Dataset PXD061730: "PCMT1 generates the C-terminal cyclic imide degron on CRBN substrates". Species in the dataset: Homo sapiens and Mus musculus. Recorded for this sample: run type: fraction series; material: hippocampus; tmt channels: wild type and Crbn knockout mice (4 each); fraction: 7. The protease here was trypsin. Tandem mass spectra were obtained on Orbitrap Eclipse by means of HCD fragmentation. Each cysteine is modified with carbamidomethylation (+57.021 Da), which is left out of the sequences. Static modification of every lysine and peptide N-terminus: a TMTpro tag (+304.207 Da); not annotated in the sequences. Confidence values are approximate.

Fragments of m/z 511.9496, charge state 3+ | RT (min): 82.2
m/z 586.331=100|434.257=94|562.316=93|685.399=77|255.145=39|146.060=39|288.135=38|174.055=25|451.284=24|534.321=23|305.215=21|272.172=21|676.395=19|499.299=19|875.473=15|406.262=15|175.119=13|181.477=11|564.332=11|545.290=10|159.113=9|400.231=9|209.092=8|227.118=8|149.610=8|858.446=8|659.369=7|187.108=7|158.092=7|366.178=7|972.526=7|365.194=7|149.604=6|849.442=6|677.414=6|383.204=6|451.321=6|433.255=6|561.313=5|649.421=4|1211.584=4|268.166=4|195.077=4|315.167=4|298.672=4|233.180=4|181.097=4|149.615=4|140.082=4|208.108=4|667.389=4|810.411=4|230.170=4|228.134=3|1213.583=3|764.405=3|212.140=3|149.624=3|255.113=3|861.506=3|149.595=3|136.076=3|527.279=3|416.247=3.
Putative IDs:
1. EQPW[Trp->Kynurenin]VSVQPR [90%]
Modifications: oxidation to kynurenine on W4
Elemental formula: C62[13C]7H109N17[15N]2O20
Intensity explained: 71%
Cleavages seen: 9 of 9
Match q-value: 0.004
Identified fragments: 158.09: y1-NH3; 159.11: VS-CO internal; 175.12: y1; 187.11: VS internal; 228.13: VQ internal; 255.15: y2-NH3; 272.17: y2; 288.14: PW[Trp->Kynurenin] internal; 305.22: cleaved tag; 315.17: SVQ internal; 383.20: y3-NH3; 400.23: y3; 406.26: a1; 434.26: b1; 499.30: y4; 534.32: a2; 545.29: b2-NH3; 562.32: b2; 586.33: y5; 659.37: b3; 667.39: y6-H2O; 685.40: y6; 849.44: b4; 858.45: y7-NH3; 875.47: y7; 972.53: y8